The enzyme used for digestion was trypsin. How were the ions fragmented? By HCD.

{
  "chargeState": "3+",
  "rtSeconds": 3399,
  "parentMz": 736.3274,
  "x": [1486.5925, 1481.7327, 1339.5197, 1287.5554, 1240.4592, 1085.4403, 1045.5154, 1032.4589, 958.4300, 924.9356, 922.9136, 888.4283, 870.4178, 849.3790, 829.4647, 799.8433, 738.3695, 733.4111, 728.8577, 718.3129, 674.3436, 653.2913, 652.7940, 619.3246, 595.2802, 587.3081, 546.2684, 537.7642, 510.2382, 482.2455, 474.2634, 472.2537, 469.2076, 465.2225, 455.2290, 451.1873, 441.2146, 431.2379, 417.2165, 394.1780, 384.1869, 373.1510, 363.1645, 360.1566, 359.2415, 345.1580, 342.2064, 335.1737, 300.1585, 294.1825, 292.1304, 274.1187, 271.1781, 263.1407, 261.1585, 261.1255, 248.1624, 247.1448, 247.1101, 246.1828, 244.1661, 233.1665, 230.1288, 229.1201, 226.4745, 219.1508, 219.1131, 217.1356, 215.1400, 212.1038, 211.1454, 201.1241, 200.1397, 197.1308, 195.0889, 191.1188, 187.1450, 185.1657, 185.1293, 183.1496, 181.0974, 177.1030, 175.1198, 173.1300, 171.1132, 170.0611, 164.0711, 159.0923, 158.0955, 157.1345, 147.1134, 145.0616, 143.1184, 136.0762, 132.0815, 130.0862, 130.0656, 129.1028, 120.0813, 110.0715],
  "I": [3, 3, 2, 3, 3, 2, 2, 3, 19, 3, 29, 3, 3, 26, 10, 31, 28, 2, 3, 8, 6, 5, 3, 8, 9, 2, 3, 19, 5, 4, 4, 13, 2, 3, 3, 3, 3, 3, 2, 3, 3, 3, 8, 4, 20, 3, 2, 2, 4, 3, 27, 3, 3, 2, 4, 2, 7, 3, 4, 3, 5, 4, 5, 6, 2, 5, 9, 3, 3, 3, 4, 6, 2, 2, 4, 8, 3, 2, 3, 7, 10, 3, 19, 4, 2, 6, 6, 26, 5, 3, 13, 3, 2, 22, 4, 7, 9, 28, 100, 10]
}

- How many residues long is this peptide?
  19 residues long.

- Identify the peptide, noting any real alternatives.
  SGFAFVYMDDERDAEDAIR
Estimated probability: 99%

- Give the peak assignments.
  120.0813 [immonium F]; 136.0762 [immonium Y]; 145.0616 [b2]; 157.1345 [internal AI-CO]; 158.0955 [y1-NH3]; 175.1198 [y1]; 185.1293 [internal AI]; 191.1188 [internal FA-CO]; 219.1131 [internal FA]; 219.1508 [internal FV-CO]; 247.1448 [internal FV]; 263.1407 [internal VY]; 271.1781 [y2-NH3]; 274.1187 [b3-H2O]; 292.1304 [b3]; 300.1585 [internal DAI]; 335.1737 [a4]; 345.1580 [b4-H2O]; 359.2415 [y3]; 363.1645 [b4]; 394.1780 [internal VYM]; 474.2634 [y4]; 482.2455 [a5]; 510.2382 [b5]; 537.7642 [y9^2]; 595.2802 [y10^2]; 652.7940 [y11^2]; 674.3436 [y6]; 718.3129 [y12^2]; 799.8433 [y13^2]; 849.3790 [y14^2]; 922.9136 [y15^2]; 958.4300 [y16^2]; 1287.5554 [y11-NH3]